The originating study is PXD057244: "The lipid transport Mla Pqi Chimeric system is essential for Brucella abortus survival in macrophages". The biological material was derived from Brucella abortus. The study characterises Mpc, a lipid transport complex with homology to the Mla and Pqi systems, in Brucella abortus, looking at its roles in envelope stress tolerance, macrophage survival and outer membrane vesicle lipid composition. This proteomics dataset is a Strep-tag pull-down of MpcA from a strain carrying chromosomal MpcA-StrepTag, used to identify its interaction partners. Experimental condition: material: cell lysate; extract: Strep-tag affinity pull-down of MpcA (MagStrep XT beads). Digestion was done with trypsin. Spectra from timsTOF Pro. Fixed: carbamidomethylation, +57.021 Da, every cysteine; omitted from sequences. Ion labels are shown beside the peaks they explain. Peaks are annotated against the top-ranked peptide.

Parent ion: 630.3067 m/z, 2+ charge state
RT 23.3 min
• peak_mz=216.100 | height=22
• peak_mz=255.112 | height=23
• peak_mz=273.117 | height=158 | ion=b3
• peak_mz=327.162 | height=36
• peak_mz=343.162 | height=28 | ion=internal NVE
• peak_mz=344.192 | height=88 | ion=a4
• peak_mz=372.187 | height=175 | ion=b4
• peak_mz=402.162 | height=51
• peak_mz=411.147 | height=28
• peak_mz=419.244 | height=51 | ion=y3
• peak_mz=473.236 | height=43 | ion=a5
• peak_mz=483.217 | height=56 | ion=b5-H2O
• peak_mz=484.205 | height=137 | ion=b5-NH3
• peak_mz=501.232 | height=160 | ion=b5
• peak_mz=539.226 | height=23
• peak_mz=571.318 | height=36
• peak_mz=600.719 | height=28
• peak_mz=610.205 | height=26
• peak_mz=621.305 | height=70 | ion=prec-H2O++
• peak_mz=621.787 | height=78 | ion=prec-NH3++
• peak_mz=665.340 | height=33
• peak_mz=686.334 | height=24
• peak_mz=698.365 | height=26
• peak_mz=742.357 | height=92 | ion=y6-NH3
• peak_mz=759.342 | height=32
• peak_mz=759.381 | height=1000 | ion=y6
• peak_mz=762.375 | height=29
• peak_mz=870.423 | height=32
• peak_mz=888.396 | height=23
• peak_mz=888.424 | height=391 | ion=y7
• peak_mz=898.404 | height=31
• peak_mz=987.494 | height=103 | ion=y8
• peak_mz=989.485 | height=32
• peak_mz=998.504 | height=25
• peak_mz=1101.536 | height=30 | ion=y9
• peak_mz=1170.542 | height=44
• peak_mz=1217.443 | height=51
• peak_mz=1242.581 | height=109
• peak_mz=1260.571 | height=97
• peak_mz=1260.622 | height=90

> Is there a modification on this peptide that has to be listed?
No.

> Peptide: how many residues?
The peptide is 11 residues long.

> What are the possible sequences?
1) TGNVEPNEMLR - 0.99

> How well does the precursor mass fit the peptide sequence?
m/z calculated: 630.3061. Resulting error: +1.0 ppm.

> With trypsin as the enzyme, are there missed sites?
It has none.